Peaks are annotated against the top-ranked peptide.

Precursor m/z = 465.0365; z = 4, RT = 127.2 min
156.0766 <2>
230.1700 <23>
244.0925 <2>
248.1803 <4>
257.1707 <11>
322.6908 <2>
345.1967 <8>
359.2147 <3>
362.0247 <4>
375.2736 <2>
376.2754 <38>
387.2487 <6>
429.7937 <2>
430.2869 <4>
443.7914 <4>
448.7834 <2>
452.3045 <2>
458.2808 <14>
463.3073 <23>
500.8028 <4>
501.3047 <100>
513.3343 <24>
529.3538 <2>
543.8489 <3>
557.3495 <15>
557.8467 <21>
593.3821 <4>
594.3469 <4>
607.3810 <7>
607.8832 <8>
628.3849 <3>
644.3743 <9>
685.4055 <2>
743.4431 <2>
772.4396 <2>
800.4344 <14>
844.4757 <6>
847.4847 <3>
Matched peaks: 230.1700: whole tag | 257.1707: y2^2 | 322.6908: y3^2 | 359.2147: b1 | 376.2754: y1 | 387.2487: b3^2 | 443.7914: b4^2 | 501.3047: b5^2 | 513.3343: y2 | 557.8467: b6^2 | 607.3810: b7^2 | 607.8832: b7^2+i | 644.3743: y3 | 743.4431: y4
Ranking:
1. [TMT6plex]-EGK[TMT6plex]LDIVMHK[TMT6plex] - 99%
Mods: a TMT 6/10/11-plex tag on the N-terminus, a TMT 6/10/11-plex tag on K3 and a TMT 6/10/11-plex tag on K10 | Formula: C75[13C]12H148N17[15N]3O21S | Theoretical neutral mass: 1856.1162 Da | Intensity explained: 66% | Cleavages seen: 8 of 9 | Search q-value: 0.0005 | Protein: Olfactomedin-4 (OLFM4, Q6UX06) | Position in protein: 464-473 | Species: Homo sapiens | Observed mass: 1856.117 Da | Residues the ladder does not order: G2-K3
Another precursor seems to contribute: [TMT6plex]-DIVAGDMSK[TMT6plex] (3+), giving 458.2808: b2 | 463.3073: y2 | 557.3495: b3 | 594.3469: y3 | 628.3849: b4 | 685.4055: b5 | 800.4344: b6

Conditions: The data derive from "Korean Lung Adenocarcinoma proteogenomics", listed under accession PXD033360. The biological source of the sample is Homo sapiens. Sample details: material: lung tissue; clinical group: never-smoker lung adenocarcinoma without EGFR or ALK alteration; extract: tryptic peptides, high-pH reversed-phase fraction, global proteome; fraction: 12. Peptides were generated by digestion with trypsin. Instrument = Q Exactive; fragmentation = HCD.